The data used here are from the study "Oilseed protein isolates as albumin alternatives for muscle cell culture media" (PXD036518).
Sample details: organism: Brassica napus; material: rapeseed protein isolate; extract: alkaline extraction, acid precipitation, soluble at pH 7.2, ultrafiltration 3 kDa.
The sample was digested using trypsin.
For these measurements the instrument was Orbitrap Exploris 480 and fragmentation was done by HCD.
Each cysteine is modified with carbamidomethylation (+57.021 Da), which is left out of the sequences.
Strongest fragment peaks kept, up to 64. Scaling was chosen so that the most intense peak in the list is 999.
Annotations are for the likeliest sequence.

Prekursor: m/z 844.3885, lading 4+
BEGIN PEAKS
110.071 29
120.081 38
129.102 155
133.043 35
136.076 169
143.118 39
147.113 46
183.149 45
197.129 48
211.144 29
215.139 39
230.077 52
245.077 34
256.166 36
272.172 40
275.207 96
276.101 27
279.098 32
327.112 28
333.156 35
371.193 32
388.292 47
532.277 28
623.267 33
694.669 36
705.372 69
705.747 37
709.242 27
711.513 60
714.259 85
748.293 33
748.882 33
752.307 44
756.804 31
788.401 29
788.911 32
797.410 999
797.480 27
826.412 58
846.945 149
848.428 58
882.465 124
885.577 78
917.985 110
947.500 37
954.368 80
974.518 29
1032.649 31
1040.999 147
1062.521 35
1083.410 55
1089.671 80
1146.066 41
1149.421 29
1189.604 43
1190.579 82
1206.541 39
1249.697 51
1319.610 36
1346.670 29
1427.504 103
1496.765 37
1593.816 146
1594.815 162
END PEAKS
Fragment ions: 147.113 -> y(1); 275.207 -> y(2); 388.292 -> y(3); 711.513 -> y(6); 885.577 -> y(8); 1032.649 -> y(9); 1089.671 -> y(10); 1249.697 -> y(11); 705.372 -> y(12)++; 1496.765 -> y(13); 748.882 -> y(13)++; 1593.816 -> y(14); 797.410 -> y(14)++; 846.945 -> y(15)++; 882.465 -> y(16)++; 917.985 -> y(17)++; 974.518 -> y(18)++; 279.098 -> b(2); 623.267 -> b(5); 752.307 -> b(6); 954.368 -> b(8); 1083.410 -> b(9); 1427.504 -> b(12); 714.259 -> b(12)++; 129.102 -> y(1)-H2O; 788.401 -> y(14)-H2O++; 705.747 -> b(12)-NH3++; 183.149 -> int PL-CO; 197.129 -> int VP; 211.144 -> int PL; 230.077 -> int ND; 245.077 -> int DE; 256.166 -> int LAA; 371.193 -> int DLAA; 709.242 -> int PSCCGF; 120.081 -> imm(F); 133.043 -> imm(C(cam)); 136.076 -> imm(Y); 1594.815 -> y(14) 13C
Candidate: YDKTDESDENDDLAAVPSCCGFSSPLLIKK (prob. 0.99)
Modified residues: only the fixed ones
Chemical formula: C143H224N36O54S2
Calculated monoisotopic mass: 3373.5330 Da
Precursor error: -2.4 ppm
Intensity explained: 77%
Bond coverage: 20 of 29
Observed mass: 3373.525 Da